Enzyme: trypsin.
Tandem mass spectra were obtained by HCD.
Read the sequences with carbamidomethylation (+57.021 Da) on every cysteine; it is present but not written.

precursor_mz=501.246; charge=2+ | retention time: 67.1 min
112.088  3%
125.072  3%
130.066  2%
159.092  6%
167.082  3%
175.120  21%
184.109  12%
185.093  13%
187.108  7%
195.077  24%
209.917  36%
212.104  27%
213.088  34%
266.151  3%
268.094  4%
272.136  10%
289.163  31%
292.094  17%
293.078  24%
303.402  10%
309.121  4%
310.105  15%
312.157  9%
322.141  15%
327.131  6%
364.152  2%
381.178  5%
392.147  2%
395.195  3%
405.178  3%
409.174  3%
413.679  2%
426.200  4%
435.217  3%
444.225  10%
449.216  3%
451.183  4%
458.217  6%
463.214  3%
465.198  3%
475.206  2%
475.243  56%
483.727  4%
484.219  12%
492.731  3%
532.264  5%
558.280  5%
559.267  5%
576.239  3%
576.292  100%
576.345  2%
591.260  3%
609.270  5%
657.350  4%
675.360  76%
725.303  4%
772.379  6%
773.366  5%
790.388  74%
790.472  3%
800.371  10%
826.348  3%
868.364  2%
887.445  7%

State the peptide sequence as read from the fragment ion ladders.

Precursor m/z 501.246 at 2+ works out to 1000.477 Da neutral mass.

y series, read from the C-terminus, starting from water plus a proton (19.018):
y1 175.120: +156.102 = R
y2 289.163: +114.043 = N
y3 475.243: +186.080 = W
y4 576.292: +101.049 = T
y5 675.360: +99.068 = V
y6 790.388: +115.028 = D
y7 887.445: +97.057 = P
The whole peptide (MH+) lies 114.04 above the last y ion, matching N

The b series is read from the N-terminus and starts from a proton (1.007):
b2 212.104: +211.097 = tentatively N + P, order unknown
b3 327.131: +115.027 = D
b4 426.200: +99.069 = V

Peptide matched to the spectrum: NPDVTWNR, computed mass 1000.473 Da.

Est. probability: 0.99
Labelled peaks: immonium R-17 at 112.088, immonium W at 159.092, y1 at 175.120, a2 at 184.109, internal PD-28 at 185.093, b2-17 at 195.077, b2 at 212.104, internal PD at 213.088, y2-17 at 272.136, y2 at 289.163, b3-18 at 309.121, b3-17 at 310.105, internal PDV at 312.157, b3 at 327.131, b4-17 at 409.174, b4 at 426.200, y7-18^2 at 435.217, y7^2 at 444.225, y3-17 at 458.217, y3 at 475.243, precursor-17^2 at 492.731, y4-18 at 558.280, y4-17 at 559.267, y4 at 576.292, y5-18 at 657.350, y5 at 675.360, y6-18 at 772.379, y6-17 at 773.366, y6 at 790.388, y7 at 887.445